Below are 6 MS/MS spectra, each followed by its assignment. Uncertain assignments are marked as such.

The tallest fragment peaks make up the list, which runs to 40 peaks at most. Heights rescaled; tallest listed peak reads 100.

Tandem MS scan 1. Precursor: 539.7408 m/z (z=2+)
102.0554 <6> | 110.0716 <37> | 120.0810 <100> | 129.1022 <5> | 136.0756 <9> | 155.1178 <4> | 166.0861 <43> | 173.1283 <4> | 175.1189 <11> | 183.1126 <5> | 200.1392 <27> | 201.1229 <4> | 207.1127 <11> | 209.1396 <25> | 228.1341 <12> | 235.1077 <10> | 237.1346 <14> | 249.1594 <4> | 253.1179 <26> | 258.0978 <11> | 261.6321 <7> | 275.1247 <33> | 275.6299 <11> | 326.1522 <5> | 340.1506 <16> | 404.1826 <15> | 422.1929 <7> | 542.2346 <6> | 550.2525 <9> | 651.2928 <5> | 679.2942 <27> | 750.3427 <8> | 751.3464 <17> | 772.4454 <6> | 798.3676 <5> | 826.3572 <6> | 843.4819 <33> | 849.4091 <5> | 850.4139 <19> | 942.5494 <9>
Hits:
#1 HHFQEFSF: 0.99
Mods: none
Mass error: +0.2 ppm
Backbone bonds with an ion: 6 of 7
Neutral mass: 1077.467 Da
Specificity: one end was not made by the enzyme
Order taken from the database: none
Annotated peaks:
102.0554 <6> imm. E | 110.0716 <37> imm. H | 120.0810 <100> imm. F | 129.1022 <5> ? | 136.0756 <9> ? | 155.1178 <4> ? | 166.0861 <43> y1 | 173.1283 <4> ? | 175.1189 <11> ? | 183.1126 <5> ? | 200.1392 <27> ? | 201.1229 <4> ? | 207.1127 <11> ? | 209.1396 <25> ? | 228.1341 <12> ? | 235.1077 <10> y2-18 | 237.1346 <14> ? | 249.1594 <4> ? | 253.1179 <26> y2 | 258.0978 <11> ? | 261.6321 <7> ? | 275.1247 <33> b2 | 275.6299 <11> b4^2 | 326.1522 <5> ? | 340.1506 <16> b5^2 | 404.1826 <15> b3-18 | 422.1929 <7> b3 | 542.2346 <6> internal HFQE | 550.2525 <9> b4 | 651.2928 <5> ? | 679.2942 <27> b5 | 750.3427 <8> ? | 751.3464 <17> ? | 772.4454 <6> ? | 798.3676 <5> a6 | 826.3572 <6> b6 | 843.4819 <33> ? | 849.4091 <5> ? | 850.4139 <19> ? | 942.5494 <9> ?

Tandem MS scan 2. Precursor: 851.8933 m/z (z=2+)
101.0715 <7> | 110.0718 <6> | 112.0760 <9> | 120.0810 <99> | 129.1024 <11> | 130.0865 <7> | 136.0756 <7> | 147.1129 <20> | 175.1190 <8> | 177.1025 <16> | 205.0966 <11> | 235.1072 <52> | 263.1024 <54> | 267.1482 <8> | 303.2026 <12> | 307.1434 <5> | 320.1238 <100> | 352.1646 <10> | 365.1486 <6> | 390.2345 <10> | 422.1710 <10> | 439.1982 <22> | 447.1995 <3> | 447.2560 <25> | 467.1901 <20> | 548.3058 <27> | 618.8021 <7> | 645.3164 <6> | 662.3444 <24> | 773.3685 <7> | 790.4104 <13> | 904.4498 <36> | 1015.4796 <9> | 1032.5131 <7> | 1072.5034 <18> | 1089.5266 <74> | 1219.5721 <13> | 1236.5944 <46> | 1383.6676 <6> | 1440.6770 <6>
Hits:
#1 DFGFFGQNQNTGSK(+27.99)K: 0.75
#2 DFGFFGQNQNTGS(+27.99)KK: 0.15
Neutral mass: 1701.772 Da
Annotated peaks, taking the likeliest candidate:
101.0715 <7> imm. Q | 110.0718 <6> ? | 112.0760 <9> ? | 120.0810 <99> imm. F | 129.1024 <11> y1-18 | 130.0865 <7> y1-17 | 136.0756 <7> ? | 147.1129 <20> y1 | 175.1190 <8> ? | 177.1025 <16> internal FG-28 | 205.0966 <11> internal FG | 235.1072 <52> a2 | 263.1024 <54> b2 | 267.1482 <8> ? | 303.2026 <12> y2 | 307.1434 <5> ? | 320.1238 <100> b3 | 352.1646 <10> internal FGF | 365.1486 <6> ? | 390.2345 <10> y3 | 422.1710 <10> ? | 439.1982 <22> a4 | 447.1995 <3> internal FGQN | 447.2560 <25> y4 | 467.1901 <20> b4 | 548.3058 <27> y5 | 618.8021 <7> y11^2 | 645.3164 <6> y6-17 | 662.3444 <24> y6 | 773.3685 <7> ? | 790.4104 <13> y7 | 904.4498 <36> y8 | 1015.4796 <9> y9-17 | 1032.5131 <7> y9 | 1072.5034 <18> y10-17 | 1089.5266 <74> y10 | 1219.5721 <13> y11-17 | 1236.5944 <46> y11 | 1383.6676 <6> y12 | 1440.6770 <6> y13

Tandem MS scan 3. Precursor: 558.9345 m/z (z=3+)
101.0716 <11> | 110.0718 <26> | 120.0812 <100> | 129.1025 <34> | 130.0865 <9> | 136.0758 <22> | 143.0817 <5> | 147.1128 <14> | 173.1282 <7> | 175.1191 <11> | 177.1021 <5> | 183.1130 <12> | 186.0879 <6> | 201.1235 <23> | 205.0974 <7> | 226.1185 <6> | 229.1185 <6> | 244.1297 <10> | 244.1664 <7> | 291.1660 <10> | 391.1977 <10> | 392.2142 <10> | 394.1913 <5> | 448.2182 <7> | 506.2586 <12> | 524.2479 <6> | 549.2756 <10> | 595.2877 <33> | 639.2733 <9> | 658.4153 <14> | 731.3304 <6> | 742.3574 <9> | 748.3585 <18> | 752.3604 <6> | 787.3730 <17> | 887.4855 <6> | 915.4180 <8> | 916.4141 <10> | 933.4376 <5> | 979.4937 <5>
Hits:
#1 KDFGFFGQNQNTGSK: 0.99
Mods: none
Mass error: +1.1 ppm
Backbone bonds with an ion: 10 of 14
Neutral mass: 1673.782 Da
Specificity: one end was not made by the enzyme
Order taken from the database: K1-D2, G7-Q8, N9-Q10, G13-S14
Annotated peaks:
101.0716 <11> imm. Q | 110.0718 <26> ? | 120.0812 <100> imm. F | 129.1025 <34> y1-18 | 130.0865 <9> y1-17 | 136.0758 <22> ? | 143.0817 <5> ? | 147.1128 <14> y1 | 173.1282 <7> ? | 175.1191 <11> ? | 177.1021 <5> internal FG-28 | 183.1130 <12> ? | 186.0879 <6> internal GQ | 201.1235 <23> ? | 205.0974 <7> internal FG | 226.1185 <6> b2-18 | 229.1185 <6> ? | 244.1297 <10> b2 | 244.1664 <7> ? | 291.1660 <10> y3 | 391.1977 <10> b3 | 392.2142 <10> y4 | 394.1913 <5> ? | 448.2182 <7> b4 | 506.2586 <12> y5 | 524.2479 <6> ? | 549.2756 <10> ? | 595.2877 <33> b5 | 639.2733 <9> ? | 658.4153 <14> ? | 731.3304 <6> y7-17 | 742.3574 <9> b6 | 748.3585 <18> y7 | 752.3604 <6> ? | 787.3730 <17> ? | 887.4855 <6> ? | 915.4180 <8> ? | 916.4141 <10> y9-17 | 933.4376 <5> y9 | 979.4937 <5> ?

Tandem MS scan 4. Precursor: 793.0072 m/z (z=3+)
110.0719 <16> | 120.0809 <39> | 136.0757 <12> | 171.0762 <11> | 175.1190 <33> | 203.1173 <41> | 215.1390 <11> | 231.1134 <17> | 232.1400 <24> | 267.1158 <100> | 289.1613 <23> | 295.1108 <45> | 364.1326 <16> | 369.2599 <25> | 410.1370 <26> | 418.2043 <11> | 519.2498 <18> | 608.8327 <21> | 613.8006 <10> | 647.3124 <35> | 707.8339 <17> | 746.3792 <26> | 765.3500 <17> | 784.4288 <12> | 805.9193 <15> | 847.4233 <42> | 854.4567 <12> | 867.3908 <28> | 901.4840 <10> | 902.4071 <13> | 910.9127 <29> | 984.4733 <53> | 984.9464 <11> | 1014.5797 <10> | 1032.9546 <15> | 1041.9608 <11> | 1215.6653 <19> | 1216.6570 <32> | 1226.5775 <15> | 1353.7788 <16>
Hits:
#1 M(+15.99)FS(+27.99)FSGFDSTNQHTVQTENR: 0.85
#2 another sequence or form: 0.15
Mods: oxidation on M1 and formylation on S3
Mass error: -3.3 ppm
Backbone bonds with an ion: 15 of 19
Neutral mass: 2376.000 Da
Order taken from the database: M1-F2, G6-F7, S9-T10, N11-Q12
Annotated peaks:
110.0719 <16> imm. H | 120.0809 <39> imm. F | 136.0757 <12> ? | 171.0762 <11> ? | 175.1190 <33> y1 | 203.1173 <41> ? | 215.1390 <11> ? | 231.1134 <17> b2-64 | 232.1400 <24> ? | 267.1158 <100> a2 | 289.1613 <23> y2 | 295.1108 <45> b2 | 364.1326 <16> ? | 369.2599 <25> ? | 410.1370 <26> b3 | 418.2043 <11> y3 | 519.2498 <18> y4 | 608.8327 <21> ? | 613.8006 <10> y10^2 | 647.3124 <35> y5 | 707.8339 <17> y12^2 | 746.3792 <26> y6 | 765.3500 <17> y13^2 | 784.4288 <12> ? | 805.9193 <15> ? | 847.4233 <42> y7 | 854.4567 <12> ? | 867.3908 <28> y15^2 | 901.4840 <10> ? | 902.4071 <13> y16-17^2 | 910.9127 <29> y16^2 | 984.4733 <53> y8 | 984.9464 <11> ? | 1014.5797 <10> ? | 1032.9546 <15> y18-18^2 | 1041.9608 <11> y18^2 | 1215.6653 <19> ? | 1216.6570 <32> ? | 1226.5775 <15> y10 | 1353.7788 <16> ?

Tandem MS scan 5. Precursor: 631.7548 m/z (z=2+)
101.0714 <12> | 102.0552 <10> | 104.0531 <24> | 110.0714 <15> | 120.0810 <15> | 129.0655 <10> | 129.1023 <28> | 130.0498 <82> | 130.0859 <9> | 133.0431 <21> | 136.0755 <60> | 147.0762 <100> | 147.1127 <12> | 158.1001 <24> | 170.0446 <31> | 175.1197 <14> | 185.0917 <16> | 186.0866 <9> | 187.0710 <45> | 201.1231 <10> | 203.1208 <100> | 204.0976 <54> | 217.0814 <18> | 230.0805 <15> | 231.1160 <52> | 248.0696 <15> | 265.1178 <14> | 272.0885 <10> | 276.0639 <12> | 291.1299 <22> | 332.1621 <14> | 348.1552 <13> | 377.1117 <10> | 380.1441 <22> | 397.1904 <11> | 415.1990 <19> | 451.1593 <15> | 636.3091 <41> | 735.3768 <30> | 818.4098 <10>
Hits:
#1 MVTTYTDC(+57.02)SGQ: 0.99
Mods: carbamidomethylation on C8
Mass error: -0.3 ppm
Backbone bonds with an ion: 6 of 10
Neutral mass: 1261.495 Da
Specificity: one end was not made by the enzyme
Order taken from the database: M1-V2, T4-D7
Annotated peaks:
101.0714 <12> imm. Q | 102.0552 <10> ? | 104.0531 <24> imm. M | 110.0714 <15> ? | 120.0810 <15> ? | 129.0655 <10> y1-18 | 129.1023 <28> ? | 130.0498 <82> y1-17 | 130.0859 <9> ? | 133.0431 <21> imm. C(cam) | 136.0755 <60> imm. Y | 147.0762 <100> y1 | 147.1127 <12> ? | 158.1001 <24> ? | 170.0446 <31> ? | 175.1197 <14> ? | 185.0917 <16> ? | 186.0866 <9> y2-18 | 187.0710 <45> y2-17 | 201.1231 <10> internal VT | 203.1208 <100> a2 | 204.0976 <54> y2 | 217.0814 <18> internal TD | 230.0805 <15> ? | 231.1160 <52> b2 | 248.0696 <15> internal C(+57.02)S | 265.1178 <14> internal TY | 272.0885 <10> ? | 276.0639 <12> internal DC(+57.02) | 291.1299 <22> y3 | 332.1621 <14> b3 | 348.1552 <13> ? | 377.1117 <10> internal TDC(+57.02) | 380.1441 <22> internal YTD | 397.1904 <11> ? | 415.1990 <19> b4-18 | 451.1593 <15> y4 | 636.3091 <41> ? | 735.3768 <30> ? | 818.4098 <10> ?

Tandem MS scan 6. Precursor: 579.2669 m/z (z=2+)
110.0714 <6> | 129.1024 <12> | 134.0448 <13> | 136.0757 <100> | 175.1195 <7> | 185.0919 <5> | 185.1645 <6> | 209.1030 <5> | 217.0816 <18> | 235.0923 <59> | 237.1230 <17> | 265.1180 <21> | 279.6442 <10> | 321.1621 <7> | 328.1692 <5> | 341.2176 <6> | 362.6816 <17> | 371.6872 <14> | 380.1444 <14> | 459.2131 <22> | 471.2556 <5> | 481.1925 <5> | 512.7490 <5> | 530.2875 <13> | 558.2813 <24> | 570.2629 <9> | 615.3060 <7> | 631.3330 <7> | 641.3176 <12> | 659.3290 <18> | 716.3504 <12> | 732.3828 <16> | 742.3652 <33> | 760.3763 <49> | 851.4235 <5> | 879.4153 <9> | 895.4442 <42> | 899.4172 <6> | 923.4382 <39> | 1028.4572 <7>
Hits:
#1 RGNMVTTYTD: 0.99
Mods: none
Mass error: +0.8 ppm
Backbone bonds with an ion: 7 of 9
Neutral mass: 1156.519 Da
Specificity: one end was not made by the enzyme
Order taken from the database: R1-N3
Annotated peaks:
110.0714 <6> ? | 129.1024 <12> ? | 134.0448 <13> y1 | 136.0757 <100> imm. Y | 175.1195 <7> ? | 185.0919 <5> ? | 185.1645 <6> ? | 209.1030 <5> ? | 217.0816 <18> y2-18 | 235.0923 <59> y2 | 237.1230 <17> internal TY-28 | 265.1180 <21> internal TY | 279.6442 <10> b5^2 | 321.1621 <7> b6-18^2 | 328.1692 <5> b3 | 341.2176 <6> ? | 362.6816 <17> ? | 371.6872 <14> b7-18^2 | 380.1444 <14> y3-18 | 459.2131 <22> b4 | 471.2556 <5> ? | 481.1925 <5> y4-18 | 512.7490 <5> b9^2 | 530.2875 <13> a5 | 558.2813 <24> b5 | 570.2629 <9> precursor-18^2 | 615.3060 <7> ? | 631.3330 <7> a6 | 641.3176 <12> b6-18 | 659.3290 <18> b6 | 716.3504 <12> ? | 732.3828 <16> a7 | 742.3652 <33> b7-18 | 760.3763 <49> b7 | 851.4235 <5> ? | 879.4153 <9> ? | 895.4442 <42> a8 | 899.4172 <6> ? | 923.4382 <39> b8 | 1028.4572 <7> ?

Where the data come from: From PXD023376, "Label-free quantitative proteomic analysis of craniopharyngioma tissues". Sample origin: Homo sapiens. Frozen tumor tissue digested with trypsin; label-free nanoLC-MS/MS on Ultimate 3000 RSLC with EASY-Spray C18 50 cm column coupled to Q Exactive Plus, data-dependent top-15 HCD acquisition. Sample details: material: tumor tissue; clinical group: adamantinomatous craniopharyngioma. The protein sample was treated with trypsin for digestion. Fragmentation by HCD; spectra measured on Q Exactive Plus.